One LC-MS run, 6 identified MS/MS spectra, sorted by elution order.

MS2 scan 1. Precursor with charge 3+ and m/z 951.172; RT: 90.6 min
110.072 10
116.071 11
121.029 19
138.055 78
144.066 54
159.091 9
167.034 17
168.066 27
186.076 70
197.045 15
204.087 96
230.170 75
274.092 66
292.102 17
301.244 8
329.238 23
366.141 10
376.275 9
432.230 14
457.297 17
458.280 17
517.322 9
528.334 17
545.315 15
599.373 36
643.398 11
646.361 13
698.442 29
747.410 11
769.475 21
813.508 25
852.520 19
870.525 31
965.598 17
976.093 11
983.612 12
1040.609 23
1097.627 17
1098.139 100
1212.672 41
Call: (tmt)-VQAAVATIPTSK(tmt)PVEEP + O-linked sugar of composition HexNAc1Hex1NeuAc1 (+656.228 Da) (site open)
Reliability: 0.90
Annotated peaks: y1 = 116.071, y9 = 1212.672, b1 = 329.238, b2 = 457.297, b3 = 528.334, b4 = 599.373, b5 = 698.442, b6 = 769.475, b7 = 870.525, b8 = 983.612, b12++ = 813.508, b15++ = 976.093, b16++ = 1040.609, b7-H2O = 852.520, b8-H2O = 965.598, a1 = 301.244, ox HexNAc fragment = 138.055, ox HexNAc fragment = 144.066, ox HexNAc-2H2O = 168.066, ox HexNAc-H2O = 186.076, ox HexNAc = 204.087, ox NeuAc-H2O = 274.092, ox NeuAc = 292.102, ox HexHexNAc = 366.141, Y0++ = 1098.139, internal PTSK(tmt) = 643.398, intact tag = 230.170

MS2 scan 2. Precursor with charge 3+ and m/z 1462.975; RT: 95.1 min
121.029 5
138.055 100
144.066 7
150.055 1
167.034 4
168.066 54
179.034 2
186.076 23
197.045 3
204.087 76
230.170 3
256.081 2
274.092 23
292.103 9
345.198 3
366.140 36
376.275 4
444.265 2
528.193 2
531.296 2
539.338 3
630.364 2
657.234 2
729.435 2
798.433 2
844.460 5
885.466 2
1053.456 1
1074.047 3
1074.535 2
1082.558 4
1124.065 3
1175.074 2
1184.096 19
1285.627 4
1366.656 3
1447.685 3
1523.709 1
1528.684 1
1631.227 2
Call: (tmt)-DVSVVDSANYSC(cam)VYK(tmt) with an N-glycan of about 2223 Da, composition not settled
Reliability: 0.90
Annotated peaks: y1 = 376.275, y2 = 539.338, y4 = 798.433, y5 = 885.466, b1 = 345.198, b2 = 444.265, b3 = 531.296, b4 = 630.364, b5 = 729.435, b6 = 844.460, b11 = 1366.656, ox HexNAc fragment = 138.055, ox HexNAc fragment = 144.066, ox HexNAc-2H2O = 168.066, ox HexNAc-H2O = 186.076, ox HexNAc = 204.087, ox HexHexNAc = 366.140, ox Hex2HexNAc = 528.193, Y0++ = 1082.558, Y1++ = 1184.096, Y2++ = 1285.627, Y4++ = 1447.685, intact tag = 230.170

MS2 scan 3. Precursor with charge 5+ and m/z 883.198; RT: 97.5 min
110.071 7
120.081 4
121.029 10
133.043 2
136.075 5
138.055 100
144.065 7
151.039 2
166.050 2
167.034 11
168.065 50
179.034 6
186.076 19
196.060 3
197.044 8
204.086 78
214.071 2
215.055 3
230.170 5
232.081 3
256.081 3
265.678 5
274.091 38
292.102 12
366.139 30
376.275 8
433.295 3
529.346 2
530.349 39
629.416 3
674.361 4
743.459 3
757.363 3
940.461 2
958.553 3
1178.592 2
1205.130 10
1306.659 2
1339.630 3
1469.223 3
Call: (tmt)-N(HexNAc4Hex5NeuAc2)SSLC(cam)ALC(cam)IGSANVPGK(tmt) at M+1
Reliability: 0.90
Formula: C171[13C]8H298N30[15N]2O90S2
Explained intensity: 83%
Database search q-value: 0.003
Stretches of unproven order: N1-I9, G10-A12
Annotated peaks: y1 = 376.275, y2 = 433.295, y3 = 530.349, y3++ = 265.678, y4 = 629.416, y5 = 743.459, y8 = 958.553, ox HexNAc fragment = 138.055, ox HexNAc fragment = 144.065, ox HexNAc-2H2O = 168.065, ox HexNAc-H2O = 186.076, ox HexNAc = 204.086, ox NeuAc-H2O = 274.091, ox NeuAc = 292.102, ox HexHexNAc = 366.139, Y1++ = 1205.130, Y2++ = 1306.659, immonium C(cam) = 133.043, intact tag = 230.170

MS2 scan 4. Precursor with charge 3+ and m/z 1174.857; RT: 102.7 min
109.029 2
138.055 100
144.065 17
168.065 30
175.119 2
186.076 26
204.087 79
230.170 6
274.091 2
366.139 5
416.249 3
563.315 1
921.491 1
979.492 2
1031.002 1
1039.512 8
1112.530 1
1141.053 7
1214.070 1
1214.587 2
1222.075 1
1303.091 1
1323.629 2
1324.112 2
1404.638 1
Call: (tmt)-WFTSGLASN(HexNAc5Hex3Fuc1)SSWFR
Reliability: 0.90
Formula: C149[13C]4H229N26[15N]O67
Explained intensity: 95%
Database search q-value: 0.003
Stretches of unproven order: T3-L6, A7-F13
Annotated peaks: y1 = 175.119, b1 = 416.249, b2 = 563.315, b6 = 921.491, ox HexNAc fragment = 138.055, ox HexNAc fragment = 144.065, ox HexNAc-2H2O = 168.065, ox HexNAc-H2O = 186.076, ox HexNAc = 204.087, ox HexHexNAc = 366.139, Y1++ = 1039.512, Y1+Fuc++ = 1112.530, Y2++ = 1141.053, Y2+Fuc++ = 1214.070, Y3++ = 1222.075, Y4++ = 1303.091, intact tag = 230.170

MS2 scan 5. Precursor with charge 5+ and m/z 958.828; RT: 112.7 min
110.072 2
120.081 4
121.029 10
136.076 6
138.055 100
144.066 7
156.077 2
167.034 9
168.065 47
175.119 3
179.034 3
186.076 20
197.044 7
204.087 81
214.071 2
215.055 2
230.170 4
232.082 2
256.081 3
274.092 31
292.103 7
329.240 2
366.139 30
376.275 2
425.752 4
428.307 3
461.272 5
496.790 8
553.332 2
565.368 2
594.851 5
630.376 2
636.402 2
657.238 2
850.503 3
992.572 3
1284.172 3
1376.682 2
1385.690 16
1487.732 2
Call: (tmt)-VVHAVDAALTAFNAQSNGSYFR with an N-glycan of about 2223 Da, composition not settled
Reliability: 0.90
Annotated peaks: y1 = 175.119, b1 = 329.240, b2 = 428.307, b3 = 565.368, b4 = 636.402, b6 = 850.503, b6++ = 425.752, b7++ = 461.272, b8 = 992.572, b8++ = 496.790, b9++ = 553.332, b10-H2O++ = 594.851, b11-H2O++ = 630.376, ox HexNAc fragment = 138.055, ox HexNAc fragment = 144.066, ox HexNAc-2H2O = 168.065, ox HexNAc-H2O = 186.076, ox HexNAc = 204.087, ox HexHexNAc = 366.139, Y0++ = 1284.172, Y1++ = 1385.690, immonium H = 110.072, immonium F = 120.081, immonium Y = 136.076, intact tag = 230.170

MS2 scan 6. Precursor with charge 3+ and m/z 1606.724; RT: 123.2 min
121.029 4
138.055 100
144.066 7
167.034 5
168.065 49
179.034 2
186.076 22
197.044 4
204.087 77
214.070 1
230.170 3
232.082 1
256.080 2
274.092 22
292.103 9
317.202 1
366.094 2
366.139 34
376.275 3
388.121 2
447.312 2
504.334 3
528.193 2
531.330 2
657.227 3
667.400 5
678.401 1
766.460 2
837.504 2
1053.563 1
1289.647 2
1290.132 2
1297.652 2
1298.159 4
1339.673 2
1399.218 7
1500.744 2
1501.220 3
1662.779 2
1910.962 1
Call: (tmt)-SLTFNETYQDISEAVYGAK(tmt) with an N-glycan of about 2223 Da, composition not settled, taking the precursor as the M+1 isotope peak
Reliability: 0.90
Annotated peaks: y1 = 376.275, y2 = 447.312, y3 = 504.334, y4 = 667.400, y5 = 766.460, y6 = 837.504, y8 = 1053.563, b1 = 317.202, b3 = 531.330, b4 = 678.401, ox HexNAc fragment = 138.055, ox HexNAc fragment = 144.066, ox HexNAc-2H2O = 168.065, ox HexNAc-H2O = 186.076, ox HexNAc = 204.087, ox HexHexNAc = 366.139, ox Hex2HexNAc = 528.193, Y1++ = 1399.218, Y2++ = 1500.744, intact tag = 230.170

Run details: The sample derives from Canis lupus familiaris. Cerebrospinal fluid proteomes of healthy dogs, dogs with idiopathic epilepsy with or without antiepileptic medication, and dogs with seizures due to structural brain abnormalities were compared. Individual samples were TMT-labelled and multiplexed with a pooled internal standard. Sample details: material: cerebrospinal fluid. The proteins underwent trypsin digestion. Instrument used: Q Exactive Plus.